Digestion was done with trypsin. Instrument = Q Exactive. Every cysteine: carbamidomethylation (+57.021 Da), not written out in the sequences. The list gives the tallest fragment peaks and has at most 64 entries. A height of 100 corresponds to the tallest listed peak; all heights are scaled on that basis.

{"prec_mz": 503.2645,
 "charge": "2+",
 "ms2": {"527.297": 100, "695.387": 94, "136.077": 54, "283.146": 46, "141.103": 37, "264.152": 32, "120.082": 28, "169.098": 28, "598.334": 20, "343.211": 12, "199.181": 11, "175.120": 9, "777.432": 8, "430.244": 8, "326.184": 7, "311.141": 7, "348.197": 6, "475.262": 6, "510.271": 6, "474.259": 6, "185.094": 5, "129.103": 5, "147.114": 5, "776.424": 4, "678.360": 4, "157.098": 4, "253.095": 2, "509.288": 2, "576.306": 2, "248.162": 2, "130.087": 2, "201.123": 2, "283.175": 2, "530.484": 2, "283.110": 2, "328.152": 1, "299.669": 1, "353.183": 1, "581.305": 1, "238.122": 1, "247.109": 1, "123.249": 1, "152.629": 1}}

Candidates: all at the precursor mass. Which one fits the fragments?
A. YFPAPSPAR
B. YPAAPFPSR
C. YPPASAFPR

YFPAPSPAR, labeled A.

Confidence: 99%
Fragment ions: {"175.120": "y1", "343.211": "y3", "430.244": "y4", "527.297": "y5", "264.152": "y5++", "598.334": "y6", "299.669": "y6++", "695.387": "y7", "348.197": "y7++", "311.141": "b2", "326.184": "y3-NH3", "509.288": "y5-H2O", "510.271": "y5-NH3", "581.305": "y6-NH3", "678.360": "y7-NH3", "283.146": "a2", "141.103": "int(PA-CO)", "157.098": "int(PS-CO)", "169.098": "int(PA)", "185.094": "int(PS)", "353.183": "int(PAPS)", "120.082": "imm(F)", "136.077": "imm(Y)"}